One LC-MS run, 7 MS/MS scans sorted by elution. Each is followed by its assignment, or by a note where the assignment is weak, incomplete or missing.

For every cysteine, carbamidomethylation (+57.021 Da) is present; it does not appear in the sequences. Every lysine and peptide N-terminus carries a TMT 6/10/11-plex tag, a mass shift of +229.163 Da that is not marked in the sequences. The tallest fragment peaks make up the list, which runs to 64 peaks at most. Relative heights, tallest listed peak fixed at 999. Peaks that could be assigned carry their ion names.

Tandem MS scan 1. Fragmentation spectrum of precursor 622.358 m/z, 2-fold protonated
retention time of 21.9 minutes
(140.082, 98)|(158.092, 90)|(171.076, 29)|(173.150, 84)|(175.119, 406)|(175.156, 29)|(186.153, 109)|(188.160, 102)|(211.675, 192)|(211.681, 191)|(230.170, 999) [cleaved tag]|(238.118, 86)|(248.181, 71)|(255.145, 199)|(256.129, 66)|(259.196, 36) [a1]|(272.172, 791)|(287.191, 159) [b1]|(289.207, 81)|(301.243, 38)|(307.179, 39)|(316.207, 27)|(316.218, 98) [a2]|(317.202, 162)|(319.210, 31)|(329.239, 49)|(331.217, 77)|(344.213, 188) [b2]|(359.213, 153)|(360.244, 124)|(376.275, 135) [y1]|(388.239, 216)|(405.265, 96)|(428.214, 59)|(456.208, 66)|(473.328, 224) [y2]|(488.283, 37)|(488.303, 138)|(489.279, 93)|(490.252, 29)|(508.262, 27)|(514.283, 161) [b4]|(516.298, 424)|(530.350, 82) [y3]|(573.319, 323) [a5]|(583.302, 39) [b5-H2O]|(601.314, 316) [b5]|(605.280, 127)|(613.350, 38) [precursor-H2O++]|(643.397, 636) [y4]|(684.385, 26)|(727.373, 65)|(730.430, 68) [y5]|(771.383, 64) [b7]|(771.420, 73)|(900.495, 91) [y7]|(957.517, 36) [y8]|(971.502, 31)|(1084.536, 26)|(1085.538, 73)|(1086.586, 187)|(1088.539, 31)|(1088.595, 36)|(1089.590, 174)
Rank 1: GGP[+15.9949]GSP[+15.9949]GPK
Reliability: medium, 75%

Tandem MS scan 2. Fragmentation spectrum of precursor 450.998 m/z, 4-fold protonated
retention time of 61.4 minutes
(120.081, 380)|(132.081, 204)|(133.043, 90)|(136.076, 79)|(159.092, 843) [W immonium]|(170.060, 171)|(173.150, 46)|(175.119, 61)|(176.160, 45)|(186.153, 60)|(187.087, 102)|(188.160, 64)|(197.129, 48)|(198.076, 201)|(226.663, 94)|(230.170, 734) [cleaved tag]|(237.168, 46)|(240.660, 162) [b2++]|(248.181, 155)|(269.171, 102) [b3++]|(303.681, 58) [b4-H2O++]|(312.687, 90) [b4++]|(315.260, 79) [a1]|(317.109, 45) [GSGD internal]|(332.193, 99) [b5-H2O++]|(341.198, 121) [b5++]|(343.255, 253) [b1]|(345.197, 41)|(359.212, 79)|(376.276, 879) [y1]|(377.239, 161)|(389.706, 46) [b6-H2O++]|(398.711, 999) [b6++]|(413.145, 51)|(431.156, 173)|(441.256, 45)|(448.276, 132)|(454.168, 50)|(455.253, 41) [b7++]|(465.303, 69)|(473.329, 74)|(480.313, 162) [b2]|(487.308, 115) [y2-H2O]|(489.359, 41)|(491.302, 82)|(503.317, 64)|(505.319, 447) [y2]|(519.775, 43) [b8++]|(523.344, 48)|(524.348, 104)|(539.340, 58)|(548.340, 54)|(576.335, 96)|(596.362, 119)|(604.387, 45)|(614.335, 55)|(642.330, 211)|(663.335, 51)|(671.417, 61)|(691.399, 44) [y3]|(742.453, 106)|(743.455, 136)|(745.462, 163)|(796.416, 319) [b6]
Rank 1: LHGSGDLEAWEK as its M+1 isotope
Reliability: high, 99%
Molecular formula: C75[13C]8H128N18[15N]2O24
Monoisotopic mass: 1798.9619 Da
Bonds covered: 11 of 11
Protein's organism: Mus musculus

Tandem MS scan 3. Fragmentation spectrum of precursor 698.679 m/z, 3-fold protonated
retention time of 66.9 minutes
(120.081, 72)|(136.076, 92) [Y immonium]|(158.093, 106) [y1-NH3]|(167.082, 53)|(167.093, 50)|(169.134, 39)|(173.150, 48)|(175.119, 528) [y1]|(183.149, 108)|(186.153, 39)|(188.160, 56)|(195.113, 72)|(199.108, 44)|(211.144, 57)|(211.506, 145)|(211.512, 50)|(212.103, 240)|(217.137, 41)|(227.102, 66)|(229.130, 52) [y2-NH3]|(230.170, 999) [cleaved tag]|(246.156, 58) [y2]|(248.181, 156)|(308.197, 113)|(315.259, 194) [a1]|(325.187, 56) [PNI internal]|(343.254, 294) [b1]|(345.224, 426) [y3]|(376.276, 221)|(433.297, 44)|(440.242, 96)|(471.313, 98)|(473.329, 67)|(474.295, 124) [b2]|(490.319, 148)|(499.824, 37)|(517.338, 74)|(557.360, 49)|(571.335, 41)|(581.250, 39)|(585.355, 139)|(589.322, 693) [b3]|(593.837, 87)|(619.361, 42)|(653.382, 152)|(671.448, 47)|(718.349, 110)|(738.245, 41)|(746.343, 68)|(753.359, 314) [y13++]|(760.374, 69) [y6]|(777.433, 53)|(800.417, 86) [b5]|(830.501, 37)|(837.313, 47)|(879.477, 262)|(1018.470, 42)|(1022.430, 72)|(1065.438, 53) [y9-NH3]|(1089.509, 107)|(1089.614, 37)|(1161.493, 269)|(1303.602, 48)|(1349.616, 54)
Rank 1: IMDPNIVGNEHYDVAR, carrying a sodium ion in place of a proton (+21.982 Da) at an undetermined site
Reliability: fairly high, 90%
Protein's organism: Mus musculus

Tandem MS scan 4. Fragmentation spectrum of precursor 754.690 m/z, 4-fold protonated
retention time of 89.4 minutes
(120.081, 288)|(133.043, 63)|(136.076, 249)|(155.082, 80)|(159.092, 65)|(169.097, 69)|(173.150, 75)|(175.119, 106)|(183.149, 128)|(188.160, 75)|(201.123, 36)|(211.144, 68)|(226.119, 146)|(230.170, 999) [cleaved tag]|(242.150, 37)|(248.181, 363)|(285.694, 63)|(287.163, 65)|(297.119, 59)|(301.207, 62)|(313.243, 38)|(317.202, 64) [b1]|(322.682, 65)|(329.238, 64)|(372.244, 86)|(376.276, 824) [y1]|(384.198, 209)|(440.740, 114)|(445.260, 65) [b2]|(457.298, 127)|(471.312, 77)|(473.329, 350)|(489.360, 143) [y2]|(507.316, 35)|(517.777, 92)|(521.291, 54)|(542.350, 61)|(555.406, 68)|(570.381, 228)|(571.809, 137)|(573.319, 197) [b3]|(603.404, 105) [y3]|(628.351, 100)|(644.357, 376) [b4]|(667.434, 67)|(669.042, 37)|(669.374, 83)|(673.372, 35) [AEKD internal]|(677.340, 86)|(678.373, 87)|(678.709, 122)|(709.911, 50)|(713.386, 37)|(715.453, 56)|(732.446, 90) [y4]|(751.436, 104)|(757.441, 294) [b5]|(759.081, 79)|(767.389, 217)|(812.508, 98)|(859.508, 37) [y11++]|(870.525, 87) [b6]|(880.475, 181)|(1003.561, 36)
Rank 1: SQQALLQ[+0.9840]GQLAEKDSLIENLK as its M+1 isotope
Reliability: very low, 35%
Not ruled out: SQQALLQGQ[+0.9840]LAEKDSLIENLK as its M+1 isotope, very low, 35%; SQQALLQGQLAEKDSLIENLK as its M+2 isotope, very low, 15%
Deamidation and a 13C precursor both add about 1 Da.
Protein's organism: Mus musculus

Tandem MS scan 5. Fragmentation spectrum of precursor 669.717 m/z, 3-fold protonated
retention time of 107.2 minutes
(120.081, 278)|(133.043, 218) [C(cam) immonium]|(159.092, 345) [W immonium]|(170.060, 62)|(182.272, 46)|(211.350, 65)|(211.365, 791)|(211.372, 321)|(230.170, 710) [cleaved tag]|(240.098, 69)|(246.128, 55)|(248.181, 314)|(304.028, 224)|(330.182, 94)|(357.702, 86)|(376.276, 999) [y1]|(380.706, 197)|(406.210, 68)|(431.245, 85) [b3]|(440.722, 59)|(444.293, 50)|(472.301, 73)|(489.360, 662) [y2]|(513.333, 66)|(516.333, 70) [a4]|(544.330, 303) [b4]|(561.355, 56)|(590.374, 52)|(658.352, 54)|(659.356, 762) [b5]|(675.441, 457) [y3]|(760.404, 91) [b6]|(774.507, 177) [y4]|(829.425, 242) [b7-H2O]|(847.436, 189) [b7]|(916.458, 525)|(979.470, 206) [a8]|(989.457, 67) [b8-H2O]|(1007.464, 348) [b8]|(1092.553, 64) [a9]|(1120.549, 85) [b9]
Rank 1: SGGLDTSCILVWLK
Reliability: high, 99%
Molecular formula: C85[13C]8H153N19[15N]2O25S
Monoisotopic mass: 2006.1276 Da
Bonds covered: 11 of 13
Protein's organism: Mus musculus
Cleavage: one end was not made by the enzyme

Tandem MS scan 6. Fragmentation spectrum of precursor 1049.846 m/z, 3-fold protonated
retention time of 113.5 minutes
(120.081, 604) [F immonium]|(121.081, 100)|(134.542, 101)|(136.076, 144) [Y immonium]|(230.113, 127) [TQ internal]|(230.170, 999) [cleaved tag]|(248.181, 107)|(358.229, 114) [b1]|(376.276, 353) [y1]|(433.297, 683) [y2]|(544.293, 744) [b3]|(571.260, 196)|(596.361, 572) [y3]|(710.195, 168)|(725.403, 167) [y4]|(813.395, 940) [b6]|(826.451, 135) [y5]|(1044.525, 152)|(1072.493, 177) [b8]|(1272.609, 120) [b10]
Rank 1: QADGPDMQSLFTQYFQSM[+15.9949]TEYGK as its M+1 isotope
Reliability: medium, 75%
Not ruled out: QADGPDM[+15.9949]QSLFTQYFQSMTEYGK as its M+1 isotope, very low, 10%
These differ only in where the modification sits.
Protein's organism: Mus musculus

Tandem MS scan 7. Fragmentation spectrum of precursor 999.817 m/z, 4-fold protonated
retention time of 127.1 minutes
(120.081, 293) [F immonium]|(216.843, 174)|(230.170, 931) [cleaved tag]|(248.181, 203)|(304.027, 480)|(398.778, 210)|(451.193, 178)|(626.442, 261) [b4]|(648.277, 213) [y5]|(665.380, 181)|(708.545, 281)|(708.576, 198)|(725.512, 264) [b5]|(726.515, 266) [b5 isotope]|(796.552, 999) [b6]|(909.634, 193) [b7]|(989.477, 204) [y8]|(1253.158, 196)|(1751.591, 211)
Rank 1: LAVLVALIILEQSPAFKIDFDLHDLIPSCER as its M+2 isotope
Reliability: low, 55%
Not ruled out: LAVLVALIILEQ[+0.9840]SPAFKIDFDLHDLIPSCER as its M+1 isotope, very low, 5%
Deamidation and a 13C precursor both add about 1 Da.

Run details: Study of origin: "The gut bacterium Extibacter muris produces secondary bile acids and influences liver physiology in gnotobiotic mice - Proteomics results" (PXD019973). This sample is of Mus musculus origin. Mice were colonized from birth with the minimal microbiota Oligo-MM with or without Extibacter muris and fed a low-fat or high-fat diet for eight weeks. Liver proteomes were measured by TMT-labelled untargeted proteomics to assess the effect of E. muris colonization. Sample details: material: liver. Digestion: trypsin. Mass spectrometer: Q Exactive HF.